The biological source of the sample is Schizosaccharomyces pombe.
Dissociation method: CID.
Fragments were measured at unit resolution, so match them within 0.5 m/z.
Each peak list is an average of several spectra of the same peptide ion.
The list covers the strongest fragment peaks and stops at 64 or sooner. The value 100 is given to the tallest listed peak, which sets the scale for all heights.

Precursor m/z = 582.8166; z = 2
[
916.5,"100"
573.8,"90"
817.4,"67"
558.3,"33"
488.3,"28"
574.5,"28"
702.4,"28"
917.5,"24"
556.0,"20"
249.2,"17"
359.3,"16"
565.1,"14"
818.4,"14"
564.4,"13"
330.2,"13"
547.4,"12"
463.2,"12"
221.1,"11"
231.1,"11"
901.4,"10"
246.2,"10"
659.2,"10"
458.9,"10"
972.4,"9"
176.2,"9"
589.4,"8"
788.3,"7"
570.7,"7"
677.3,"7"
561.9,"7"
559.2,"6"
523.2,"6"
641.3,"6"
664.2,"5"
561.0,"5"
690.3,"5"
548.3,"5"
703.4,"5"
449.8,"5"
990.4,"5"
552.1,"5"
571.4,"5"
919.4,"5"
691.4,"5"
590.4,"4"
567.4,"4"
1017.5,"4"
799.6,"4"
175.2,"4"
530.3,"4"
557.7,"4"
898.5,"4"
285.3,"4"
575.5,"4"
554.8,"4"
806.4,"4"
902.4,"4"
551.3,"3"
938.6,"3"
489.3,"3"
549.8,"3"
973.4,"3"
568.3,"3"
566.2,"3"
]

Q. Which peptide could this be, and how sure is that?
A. {"FTVDLTELAR": "99%"}

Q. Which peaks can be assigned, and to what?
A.
175.2 → y1
221.1 → a2
231.1 → b2-H2O
246.2 → y2
249.2 → b2
330.2 → b3-H2O
359.3 → y3
458.9 → y8++
463.2 → b4
488.3 → y4
489.3 → y4 isotope
558.3 → b5-H2O
559.2 → b5-H2O isotope
571.4 → y5-H2O
573.8 → parent-H2O++
589.4 → y5
677.3 → b6
702.4 → y6
703.4 → y6 isotope
788.3 → b7-H2O
806.4 → b7
817.4 → y7
818.4 → y7 isotope
898.5 → y8-H2O
901.4 → b8-H2O
902.4 → b8-H2O isotope
916.5 → y8
917.5 → y8 isotope
919.4 → b8
990.4 → b9
1017.5 → y9

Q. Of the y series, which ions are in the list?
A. y1, y2, y3, y4, y5, y6, y7, y8 and y9.

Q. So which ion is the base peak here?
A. m/z 916.5 is due to y8, that is, the last 8 residues (VDLTELAR), charge 1+.